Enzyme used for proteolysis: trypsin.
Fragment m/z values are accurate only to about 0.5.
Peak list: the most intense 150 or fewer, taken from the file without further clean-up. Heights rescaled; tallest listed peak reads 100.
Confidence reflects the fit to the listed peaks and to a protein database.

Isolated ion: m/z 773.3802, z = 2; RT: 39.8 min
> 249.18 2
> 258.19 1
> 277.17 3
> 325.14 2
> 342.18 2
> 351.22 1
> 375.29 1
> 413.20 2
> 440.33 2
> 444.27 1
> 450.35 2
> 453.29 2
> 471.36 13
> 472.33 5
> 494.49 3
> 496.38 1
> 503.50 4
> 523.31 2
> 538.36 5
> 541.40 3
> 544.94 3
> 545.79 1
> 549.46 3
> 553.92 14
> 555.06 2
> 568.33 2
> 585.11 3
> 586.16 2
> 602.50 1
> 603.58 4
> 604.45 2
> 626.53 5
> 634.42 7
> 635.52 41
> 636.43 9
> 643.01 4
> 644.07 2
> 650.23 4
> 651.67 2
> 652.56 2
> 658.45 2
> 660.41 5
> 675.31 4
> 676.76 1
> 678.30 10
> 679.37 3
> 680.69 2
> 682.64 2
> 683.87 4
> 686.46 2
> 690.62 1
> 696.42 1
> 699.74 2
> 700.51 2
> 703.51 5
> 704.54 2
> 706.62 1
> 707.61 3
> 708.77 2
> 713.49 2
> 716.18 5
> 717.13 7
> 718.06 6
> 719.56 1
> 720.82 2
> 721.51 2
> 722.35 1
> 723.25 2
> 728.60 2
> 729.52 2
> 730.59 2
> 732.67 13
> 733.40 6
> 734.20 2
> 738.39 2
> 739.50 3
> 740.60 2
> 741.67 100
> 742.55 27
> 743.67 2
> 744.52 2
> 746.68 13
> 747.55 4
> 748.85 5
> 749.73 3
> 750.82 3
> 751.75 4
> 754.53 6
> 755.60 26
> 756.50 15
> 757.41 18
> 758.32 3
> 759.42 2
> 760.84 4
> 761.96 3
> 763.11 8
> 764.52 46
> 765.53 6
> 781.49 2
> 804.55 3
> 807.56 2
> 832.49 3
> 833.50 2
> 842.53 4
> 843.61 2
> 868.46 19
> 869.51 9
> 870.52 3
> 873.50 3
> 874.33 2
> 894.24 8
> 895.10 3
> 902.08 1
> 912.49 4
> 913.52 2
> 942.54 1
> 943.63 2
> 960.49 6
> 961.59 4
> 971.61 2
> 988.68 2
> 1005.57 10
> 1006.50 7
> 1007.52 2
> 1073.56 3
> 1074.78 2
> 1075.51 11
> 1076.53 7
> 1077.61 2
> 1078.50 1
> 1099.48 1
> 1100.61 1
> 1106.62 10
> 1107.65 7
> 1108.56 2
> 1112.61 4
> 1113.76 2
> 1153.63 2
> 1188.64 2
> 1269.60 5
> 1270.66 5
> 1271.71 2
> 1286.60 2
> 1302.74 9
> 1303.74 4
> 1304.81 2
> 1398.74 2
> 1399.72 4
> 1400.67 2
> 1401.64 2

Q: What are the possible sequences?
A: IYYTHSM(ox)YPGGLK
Certainty: fairly confident

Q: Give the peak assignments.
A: 277.17 b2; 440.33 b3; 471.36 y5; 472.33 y5 13C; 523.31 b4-H2O; 541.40 b4; 553.92 y10++; 634.42 y6; 635.52 y11++; 660.41 b5-H2O; 678.30 b5; 679.37 b5 13C; 764.52 prec-H2O++; 781.49 y7; 868.46 y8; 869.51 y8 13C; 912.49 b7; 913.52 b7 13C; 1005.57 y9; 1006.50 y9 13C; 1075.51 b8; 1076.53 b8 13C; 1106.62 y10; 1107.65 y10 13C; 1269.60 y11; 1270.66 y11 13C; 1399.72 b12; 1400.67 b12 13C

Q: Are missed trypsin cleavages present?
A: Missed sites: 0.

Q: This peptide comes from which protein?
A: Large ribosomal subunit protein uL13 (rplM, X5KEP7, Streptococcus agalactiae), residues 75 to 87.

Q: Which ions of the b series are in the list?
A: b2, b3, b4, b5, b7, b8 and b12.